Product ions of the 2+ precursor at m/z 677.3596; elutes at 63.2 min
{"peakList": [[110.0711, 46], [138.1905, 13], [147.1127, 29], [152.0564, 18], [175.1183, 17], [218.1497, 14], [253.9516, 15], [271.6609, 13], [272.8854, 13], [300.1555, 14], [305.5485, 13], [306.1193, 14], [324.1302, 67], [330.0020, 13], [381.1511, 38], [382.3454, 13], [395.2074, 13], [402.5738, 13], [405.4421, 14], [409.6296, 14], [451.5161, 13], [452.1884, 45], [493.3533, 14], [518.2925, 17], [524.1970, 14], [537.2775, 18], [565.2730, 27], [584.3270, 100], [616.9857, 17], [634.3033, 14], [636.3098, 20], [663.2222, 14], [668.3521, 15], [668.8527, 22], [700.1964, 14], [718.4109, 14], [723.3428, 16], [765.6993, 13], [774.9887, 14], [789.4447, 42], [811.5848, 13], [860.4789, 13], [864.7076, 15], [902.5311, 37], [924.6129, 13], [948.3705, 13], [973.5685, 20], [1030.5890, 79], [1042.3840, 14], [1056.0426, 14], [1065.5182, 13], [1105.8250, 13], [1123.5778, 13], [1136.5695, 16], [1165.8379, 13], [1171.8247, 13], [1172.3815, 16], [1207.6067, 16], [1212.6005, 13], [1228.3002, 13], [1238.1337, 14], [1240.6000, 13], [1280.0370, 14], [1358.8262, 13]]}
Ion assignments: y1 +K at 147.11, y2 +A at 218.15, y5 +NSV at 518.29, y7 +SL at 718.41, y8 +A at 789.44, y9 +L at 902.53, y10 +A at 973.57, y11 +G at 1030.59, y12^2 +H at 584.33, b3 +DAH at 324.13, b4 +G at 381.15, b5 +A at 452.19, b6 +L at 565.27, b7 +A at 636.31, b8 +S at 723.34, b12 at 1136.57, b13 +A at 1207.61, b3-H2O at 306.12, a6 at 537.28, prec-H2O^2 at 668.35, prec-NH3^2 at 668.85, imm H at 110.07
Peptide matches:
  DAHGALASLNSVAK (prob. 99%)
Modifications: none; Formula: C57H96N18O20; Share of listed intensity explained: 55%; Bond coverage: 10 of 13

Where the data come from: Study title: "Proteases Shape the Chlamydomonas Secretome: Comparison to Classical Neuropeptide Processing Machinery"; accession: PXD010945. Sampled organism(s): Chlamydomonas reinhardtii. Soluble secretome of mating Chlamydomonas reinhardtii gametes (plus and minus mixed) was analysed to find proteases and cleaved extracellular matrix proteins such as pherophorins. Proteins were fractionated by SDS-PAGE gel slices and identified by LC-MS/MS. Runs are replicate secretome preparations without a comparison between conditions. The sample: material: soluble secretome of mating gametes; extract: SDS-PAGE gel slice, tryptic digest. Digestion: trypsin. Spectrometer: Orbitrap Fusion.